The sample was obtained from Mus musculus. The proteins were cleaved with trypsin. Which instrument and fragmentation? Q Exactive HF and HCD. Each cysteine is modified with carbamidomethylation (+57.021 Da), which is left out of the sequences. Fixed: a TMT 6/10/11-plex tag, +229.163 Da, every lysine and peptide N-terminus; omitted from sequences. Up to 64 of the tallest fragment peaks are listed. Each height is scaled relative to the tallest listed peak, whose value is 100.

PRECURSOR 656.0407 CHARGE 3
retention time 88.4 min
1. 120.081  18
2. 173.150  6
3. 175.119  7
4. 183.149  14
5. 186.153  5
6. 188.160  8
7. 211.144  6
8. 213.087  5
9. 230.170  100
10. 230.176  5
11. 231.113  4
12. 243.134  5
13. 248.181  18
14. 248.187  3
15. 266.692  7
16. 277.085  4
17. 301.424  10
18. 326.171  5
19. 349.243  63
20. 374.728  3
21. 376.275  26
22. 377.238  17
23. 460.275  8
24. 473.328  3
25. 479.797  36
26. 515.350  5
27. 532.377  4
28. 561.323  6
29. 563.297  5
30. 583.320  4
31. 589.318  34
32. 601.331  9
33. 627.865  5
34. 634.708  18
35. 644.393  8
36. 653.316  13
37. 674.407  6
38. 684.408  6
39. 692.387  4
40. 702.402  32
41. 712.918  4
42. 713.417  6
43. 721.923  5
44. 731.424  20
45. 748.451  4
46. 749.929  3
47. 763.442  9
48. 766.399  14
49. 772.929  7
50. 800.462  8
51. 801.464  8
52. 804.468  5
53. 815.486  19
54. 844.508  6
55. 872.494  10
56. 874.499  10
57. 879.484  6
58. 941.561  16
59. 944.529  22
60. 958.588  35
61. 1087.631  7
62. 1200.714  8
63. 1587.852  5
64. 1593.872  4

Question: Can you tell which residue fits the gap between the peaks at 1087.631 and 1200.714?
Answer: A difference of 113.083 is observed; it matches leucine or isoleucine (L/I), residue mass 113.084.

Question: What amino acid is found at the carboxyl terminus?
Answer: Lysine, symbol K.

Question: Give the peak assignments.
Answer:
376.275	y1+ +K
532.377	y2+ +R
266.692	y2++
748.451	y4+ +SE
374.728	y4++
958.588	y6+ +PL
479.797	y6++
1087.631	y7+ +E
1200.714	y8+ +L
721.923	y10++ +EL
377.238	b1+ +F
653.316	b3+ +M[+15.9949]E
766.399	b4+ +L
879.484	b5+ +L
515.350	y2-NH3+
644.393	y3-NH3+
731.424	y4-NH3+
844.508	y5-NH3+
941.561	y6-NH3+
712.918	y10-H2O++
713.417	y10-NH3++
460.275	b2-CH4SO+
589.318	b3-CH4SO+
702.402	b4-CH4SO+
815.486	b5-CH4SO+
944.529	b6-CH4SO+
349.243	a1+
634.708	precursor-CH4SO+++
183.149	int(PL-CO)
211.144	int(PL)
243.134	int(EL)
277.085	int(M[+15.9949]E)
583.320	int(PLSER)
120.081	imm F
230.170	intact tag

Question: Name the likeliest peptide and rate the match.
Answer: FM[+15.9949]ELLEPLSERK
Probability correct: 99%

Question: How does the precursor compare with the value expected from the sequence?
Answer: The deviation from the calculated m/z of 656.0410 is -0.4 ppm.